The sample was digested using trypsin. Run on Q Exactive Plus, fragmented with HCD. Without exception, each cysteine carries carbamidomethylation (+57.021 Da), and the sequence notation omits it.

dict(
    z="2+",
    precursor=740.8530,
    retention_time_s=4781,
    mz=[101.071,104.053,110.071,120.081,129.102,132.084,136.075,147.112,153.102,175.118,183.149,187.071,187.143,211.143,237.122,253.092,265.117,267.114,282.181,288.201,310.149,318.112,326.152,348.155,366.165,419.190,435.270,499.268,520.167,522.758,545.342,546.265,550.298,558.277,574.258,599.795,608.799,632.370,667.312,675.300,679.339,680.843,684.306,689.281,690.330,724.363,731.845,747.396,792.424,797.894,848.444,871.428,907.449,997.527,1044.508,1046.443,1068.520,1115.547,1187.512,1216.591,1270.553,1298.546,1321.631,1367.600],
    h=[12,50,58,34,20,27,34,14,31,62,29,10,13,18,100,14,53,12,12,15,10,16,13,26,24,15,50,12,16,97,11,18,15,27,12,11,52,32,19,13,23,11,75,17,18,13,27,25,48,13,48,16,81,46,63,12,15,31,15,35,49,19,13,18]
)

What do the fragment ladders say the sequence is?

The precursor ion (m/z 740.8530, charge 2+) has a neutral mass of 1479.691 Da.

y series, read from the C-terminus, starting from water plus a proton (19.018):
y1 175.118: +156.100 = R
y2 288.201: +113.083 = L/I
y3 435.270: +147.069 = F
y4 550.298: +115.028 = D
y5 679.339: +129.041 = E
y6 792.424: +113.085 = L/I
y7 907.449: +115.025 = D
y8 1044.508: +137.059 = H
y9 1115.547: +71.039 = A
y10 1216.591: +101.044 = T
From the last y ion to the whole peptide (MH+): 264.11 = possibly T + Y (order not shown)

b ladder, read from the N-terminal end, beginning with a proton (1.007):
b2 265.117: +264.110 = possibly T + Y (order not shown)
b3 366.165: +101.048 = T
b5 574.258: +208.093 = possibly A + H (order not shown)
b6 689.281: +115.023 = D
b 1046.443: +357.162 = a gap that this step does not resolve
Final b -> MH+ less water: 416.25 = a gap that this step does not resolve

Together the steps give [264.110]TAHDLEDFLR, with each open stretch written as its mass. Each L may be isoleucine.

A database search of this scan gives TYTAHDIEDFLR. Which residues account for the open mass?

264.110 = TY (calculated 264.111)
Whole peptide: calculated 1479.699 Da, measured 1479.691.

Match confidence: very likely
Fragment matches:
| m/z | ion |
|---|---|
| 110.071 | immonium H |
| 120.081 | immonium F |
| 136.075 | immonium Y |
| 175.118 | y1 |
| 237.122 | a2 |
| 253.092 | internal HD |
| 265.117 | b2 |
| 288.201 | y2 |
| 310.149 | internal TAH |
| 348.155 | b3-H2O |
| 366.165 | b3 |
| 419.190 | b4-H2O |
| 435.270 | y3 |
| 522.758 | y8 2+ |
| 546.265 | a5 |
| 550.298 | y4 |
| 558.277 | y9 2+ |
| 574.258 | b5 |
| 599.795 | y10-H2O 2+ |
| 608.799 | y10 2+ |
| 679.339 | y5 |
| 689.281 | b6 |
| 690.330 | y11 2+ |
| 731.845 | prec-H2O 2+ |
| 792.424 | y6 |
| 907.449 | y7 |
| 1044.508 | y8 |
| 1046.443 | b9 |
| 1115.547 | y9 |
| 1216.591 | y10 |